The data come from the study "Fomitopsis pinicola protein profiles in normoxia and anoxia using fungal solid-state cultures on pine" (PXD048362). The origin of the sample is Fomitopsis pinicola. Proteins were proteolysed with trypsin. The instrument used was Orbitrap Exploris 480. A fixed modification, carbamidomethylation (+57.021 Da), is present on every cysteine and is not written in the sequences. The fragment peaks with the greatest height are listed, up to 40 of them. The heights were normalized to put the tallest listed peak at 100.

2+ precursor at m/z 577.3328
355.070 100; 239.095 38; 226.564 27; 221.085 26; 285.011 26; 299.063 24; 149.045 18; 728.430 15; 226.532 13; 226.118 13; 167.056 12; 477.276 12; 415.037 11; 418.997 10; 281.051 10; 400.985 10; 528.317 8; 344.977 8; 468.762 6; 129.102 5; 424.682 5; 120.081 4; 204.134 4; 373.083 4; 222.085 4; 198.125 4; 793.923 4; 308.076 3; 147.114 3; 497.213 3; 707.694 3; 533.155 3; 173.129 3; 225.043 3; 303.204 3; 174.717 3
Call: LSPQTVGPAVGK - 90%
Formula: C51H88N14O16
Theoretical neutral mass: 1152.6503 Da
Backbone bonds with an ion: 6 of 11
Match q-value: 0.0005
Measured neutral mass: 1152.651 Da
Interpreted peaks: 129.102 (y1-18), 147.114 (y1), 173.129 (a2), 204.134 (y2), 303.204 (y3), 468.762 (y10-17^2+), 477.276 (y10^2+), 528.317 (y6), 728.430 (y8)